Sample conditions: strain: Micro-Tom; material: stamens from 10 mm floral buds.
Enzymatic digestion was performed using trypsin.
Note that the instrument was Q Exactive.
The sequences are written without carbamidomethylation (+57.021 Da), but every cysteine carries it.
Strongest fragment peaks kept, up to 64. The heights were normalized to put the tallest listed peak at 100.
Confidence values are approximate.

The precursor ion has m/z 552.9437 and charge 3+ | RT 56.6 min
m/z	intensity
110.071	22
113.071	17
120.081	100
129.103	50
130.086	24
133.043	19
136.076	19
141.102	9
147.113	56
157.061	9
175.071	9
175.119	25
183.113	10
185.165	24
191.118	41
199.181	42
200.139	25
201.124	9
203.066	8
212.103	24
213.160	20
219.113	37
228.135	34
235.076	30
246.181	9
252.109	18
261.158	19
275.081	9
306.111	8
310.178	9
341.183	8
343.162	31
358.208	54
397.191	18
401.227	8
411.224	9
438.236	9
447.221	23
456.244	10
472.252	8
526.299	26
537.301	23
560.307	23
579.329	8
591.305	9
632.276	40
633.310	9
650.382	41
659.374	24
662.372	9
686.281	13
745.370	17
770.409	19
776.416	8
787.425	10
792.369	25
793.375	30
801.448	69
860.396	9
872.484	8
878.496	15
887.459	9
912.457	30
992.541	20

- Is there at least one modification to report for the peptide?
  No.

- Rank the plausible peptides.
  LLNHTAFDLCNPNK
Estimated confidence: 99%
Next best: none in contention

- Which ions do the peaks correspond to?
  {"147.113": "y1", "261.158": "y2", "358.208": "y3", "472.252": "y4", "632.276": "y5", "745.370": "y6", "860.396": "y7", "579.329": "b5", "912.457": "b8", "129.103": "y1-H2O", "130.086": "y1-NH3", "341.183": "y3-NH3", "199.181": "a2", "447.221": "int(AFDL)", "110.071": "imm(H)", "120.081": "imm(F)", "133.043": "imm(C(cam))"}